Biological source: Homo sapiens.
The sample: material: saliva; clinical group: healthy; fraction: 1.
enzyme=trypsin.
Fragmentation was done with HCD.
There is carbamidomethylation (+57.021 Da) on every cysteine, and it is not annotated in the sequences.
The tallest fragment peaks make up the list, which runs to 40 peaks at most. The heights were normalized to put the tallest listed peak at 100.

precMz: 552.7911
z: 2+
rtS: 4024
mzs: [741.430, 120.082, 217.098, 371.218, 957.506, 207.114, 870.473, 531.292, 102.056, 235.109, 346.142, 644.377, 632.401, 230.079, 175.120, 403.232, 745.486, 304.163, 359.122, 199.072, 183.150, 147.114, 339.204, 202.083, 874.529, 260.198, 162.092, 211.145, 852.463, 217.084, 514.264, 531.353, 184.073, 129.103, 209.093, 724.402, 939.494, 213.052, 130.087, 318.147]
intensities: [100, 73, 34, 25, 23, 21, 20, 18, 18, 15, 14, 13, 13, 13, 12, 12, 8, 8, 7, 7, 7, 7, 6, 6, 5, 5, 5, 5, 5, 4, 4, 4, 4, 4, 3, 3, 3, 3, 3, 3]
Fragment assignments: 175.120 is y1 +R, 304.163 is y2 +E, 403.232 is y3 +V, 531.292 is y4 +Q, 644.377 is y5 +L, 741.430 is y6 +P, 371.218 is y6(2+), 870.473 is y7 +E, 957.506 is y8 +S, 235.109 is b2 +FS, 514.264 is y4-NH3, 724.402 is y6-NH3, 852.463 is y7-H2O, 939.494 is y8-H2O, 217.098 is b2-H2O, 346.142 is b3-H2O, 207.114 is a2, 183.150 is internal PL-CO, 199.072 is internal SE-H2O, 211.145 is internal PL, 217.084 is internal SE, 339.204 is internal PLQ, 102.056 is imm E, 120.082 is imm F
Plausible peptides:
1. FSEPLQVER: 0.99
Mods: none
Molecular formula: C49H77N13O16
Intensity explained: 83%
Bonds covered: 8 of 8
Source protein: Sterile alpha motif domain-containing protein 9 (SAMD9, Q5K651)
Measured neutral mass: 1103.568 Da